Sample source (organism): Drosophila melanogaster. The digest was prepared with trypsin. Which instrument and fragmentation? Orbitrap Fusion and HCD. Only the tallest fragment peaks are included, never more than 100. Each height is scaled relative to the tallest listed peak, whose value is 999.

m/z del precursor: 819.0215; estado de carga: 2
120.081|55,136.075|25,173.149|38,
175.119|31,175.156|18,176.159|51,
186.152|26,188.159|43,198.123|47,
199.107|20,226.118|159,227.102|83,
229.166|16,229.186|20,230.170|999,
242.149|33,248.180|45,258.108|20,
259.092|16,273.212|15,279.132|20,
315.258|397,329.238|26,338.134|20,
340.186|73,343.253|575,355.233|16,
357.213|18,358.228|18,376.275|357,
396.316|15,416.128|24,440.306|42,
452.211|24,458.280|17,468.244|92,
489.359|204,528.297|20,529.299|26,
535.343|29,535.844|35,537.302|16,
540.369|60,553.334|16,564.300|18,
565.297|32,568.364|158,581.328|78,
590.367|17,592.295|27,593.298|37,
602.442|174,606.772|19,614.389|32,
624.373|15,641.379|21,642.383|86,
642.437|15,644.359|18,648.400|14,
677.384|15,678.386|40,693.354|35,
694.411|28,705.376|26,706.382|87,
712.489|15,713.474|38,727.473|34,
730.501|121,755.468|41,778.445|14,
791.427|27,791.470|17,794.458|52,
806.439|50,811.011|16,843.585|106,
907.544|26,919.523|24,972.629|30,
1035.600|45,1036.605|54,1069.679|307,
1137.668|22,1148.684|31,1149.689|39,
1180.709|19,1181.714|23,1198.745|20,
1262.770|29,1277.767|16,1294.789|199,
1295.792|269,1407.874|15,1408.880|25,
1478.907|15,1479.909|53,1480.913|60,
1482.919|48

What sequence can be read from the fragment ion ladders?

The precursor's neutral mass is 1636.028 Da, given m/z 819.0215 and charge 2+.

y ladder, starting at 19.018 for water plus a proton, read from the C-terminus:
y1 376.275: +357.257 = K(+229.16)
y2 489.359: +113.084 = L/I
y3 602.442: +113.083 = L/I
y4 730.501: +128.059 = Q
y5 843.585: +113.084 = L/I
y6 972.629: +129.044 = E
y7 1069.679: +97.050 = P
y9 1294.789: +225.110 = a gap consistent with P + Q
Last y -> MH+ (whole peptide): 342.25 = L/I with the terminal +229.16

Reading the b ions from the N-terminus, with a proton (1.007) as the start:
b1 343.253: +342.246 = L/I with the terminal +229.16
b2 440.306: +97.053 = P
b3 568.364: +128.058 = Q
b5 794.458: +226.094 = a gap consistent with E + P
b6 907.544: +113.086 = L/I
b7 1035.600: +128.056 = Q
b8 1148.684: +113.084 = L/I
Difference between MH+ less water and the last b ion: 470.34 = a gap consistent with K(+229.16) + L/I

Peptide match [TMT6plex]-LPQPELQLIK[TMT6plex]; calc. mass 1636.033 Da. The masses do not tell L from I, so that choice is not read from the ladders.

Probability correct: 99%
Ion assignments:
376.275,y1
489.359,y2
602.442,y3
730.501,y4
843.585,y5
972.629,y6
1069.679,y7
535.343,y7^2
1294.789,y9
343.253,b1
440.306,b2
568.364,b3
794.458,b5
907.544,b6
1035.600,b7
1148.684,b8
712.489,y4-H2O
713.474,y4-NH3
1180.709,y8-NH3
590.367,y8-H2O^2
1277.767,y9-NH3
315.258,a1
540.369,a3
198.123,internal PQ-CO
199.107,internal PE-CO
226.118,internal PQ
227.102,internal PE
242.149,internal LQ
340.186,internal PEL
355.233,internal LQL
452.211,internal PQPE
468.244,internal QPEL
565.297,internal PQPEL
581.328,internal PELQL
693.354,internal PQPELQ
694.411,internal PELQLI
230.170,tag ion
535.844,y7^2 13C
1036.605,b7 13C
1149.689,b8 13C
1181.714,y8-NH3 13C
1295.792,y9 13C